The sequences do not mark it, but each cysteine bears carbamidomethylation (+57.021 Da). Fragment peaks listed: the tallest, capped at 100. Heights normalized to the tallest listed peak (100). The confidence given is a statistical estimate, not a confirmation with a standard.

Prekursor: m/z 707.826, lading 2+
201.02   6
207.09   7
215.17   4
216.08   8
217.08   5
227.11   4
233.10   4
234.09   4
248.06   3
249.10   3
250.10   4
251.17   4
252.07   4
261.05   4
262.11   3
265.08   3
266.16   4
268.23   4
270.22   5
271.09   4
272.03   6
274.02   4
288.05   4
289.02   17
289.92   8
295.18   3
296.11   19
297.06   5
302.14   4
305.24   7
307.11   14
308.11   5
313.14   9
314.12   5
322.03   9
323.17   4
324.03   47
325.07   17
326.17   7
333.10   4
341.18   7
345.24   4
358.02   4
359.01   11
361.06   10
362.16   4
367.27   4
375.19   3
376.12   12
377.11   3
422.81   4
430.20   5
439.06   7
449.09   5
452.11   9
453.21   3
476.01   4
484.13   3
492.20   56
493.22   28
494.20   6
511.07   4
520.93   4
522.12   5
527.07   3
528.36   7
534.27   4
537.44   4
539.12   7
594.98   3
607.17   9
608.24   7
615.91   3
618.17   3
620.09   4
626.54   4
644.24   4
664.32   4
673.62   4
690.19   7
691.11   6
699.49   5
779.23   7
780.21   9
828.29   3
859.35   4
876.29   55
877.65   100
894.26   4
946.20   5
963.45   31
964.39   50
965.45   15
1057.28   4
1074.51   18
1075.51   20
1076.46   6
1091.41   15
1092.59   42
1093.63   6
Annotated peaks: 296.11: a2; 322.03: y2; 324.03: b2; 452.11: b3; 453.21: b3 iso1; 492.20: y4; 511.07: a4; 522.12: b4-NH3; 539.12: b4; 607.17: y5; 618.17: b5-H2O; 779.23: y7; 780.21: a7; 859.35: y8-NH3; 876.29: y8; 963.45: y9; 1074.51: y10-NH3; 1075.51: b10-H2O; 1091.41: y10
Suggested sequence: YCQSPATDGLFR
Reliability: confident, 99%
Modifications: only the fixed ones; Chemical formula: C61H91N17O20S; Calculated mass: 1413.6347 Da; Matched intensity: 34%; Bonds covered: 7 of 11; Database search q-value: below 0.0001; Protein match: Putative formate dehydrogenase YrhE (yrhE, Q795Y4); Protein positions: 395-406; Protein's organism: Bacillus subtilis; Precursor neutral mass: 1413.637 Da

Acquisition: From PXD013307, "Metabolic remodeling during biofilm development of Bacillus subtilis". The biological material was derived from Bacillus subtilis subsp. subtilis NCIB 3610 = ATCC 6051 = DSM 10. Sample details: strain: NCIB 3610; material: pellicle biofilm cells; time: 28 h. Protein digestion was performed with trypsin. Acquired with HCD fragmentation. Low-resolution MS/MS; allow 0.5 m/z on fragment masses.